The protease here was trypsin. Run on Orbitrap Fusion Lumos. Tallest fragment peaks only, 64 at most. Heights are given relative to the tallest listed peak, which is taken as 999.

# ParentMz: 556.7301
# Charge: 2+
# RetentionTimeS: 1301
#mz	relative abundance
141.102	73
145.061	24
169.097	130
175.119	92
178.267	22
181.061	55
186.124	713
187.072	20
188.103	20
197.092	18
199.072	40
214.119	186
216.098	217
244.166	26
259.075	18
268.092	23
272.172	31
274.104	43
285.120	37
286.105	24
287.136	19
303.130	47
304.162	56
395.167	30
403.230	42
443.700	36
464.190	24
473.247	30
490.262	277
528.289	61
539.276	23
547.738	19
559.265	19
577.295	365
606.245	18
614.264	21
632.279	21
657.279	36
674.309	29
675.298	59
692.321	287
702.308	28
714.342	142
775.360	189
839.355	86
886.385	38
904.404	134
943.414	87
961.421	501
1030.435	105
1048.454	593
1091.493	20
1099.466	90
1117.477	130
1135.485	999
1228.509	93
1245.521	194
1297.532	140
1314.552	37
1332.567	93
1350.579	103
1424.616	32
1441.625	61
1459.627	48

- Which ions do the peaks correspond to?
  145.06: b(2), 175.12: y(1), 274.10: b(3), 287.14: y(2)-NH3, 304.16: y(2), 403.23: y(3), 490.26: y(4), 577.30: y(5), 674.31: y(6)-H2O, 675.30: y(6)-NH3, 692.32: y(6), 775.36: y(7)-CH4SO, 839.36: y(7), 904.40: y(8)-CH4SO, 961.42: y(9)-CH4SO

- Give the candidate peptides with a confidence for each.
  SGEM(+15.99)DSSVER (high)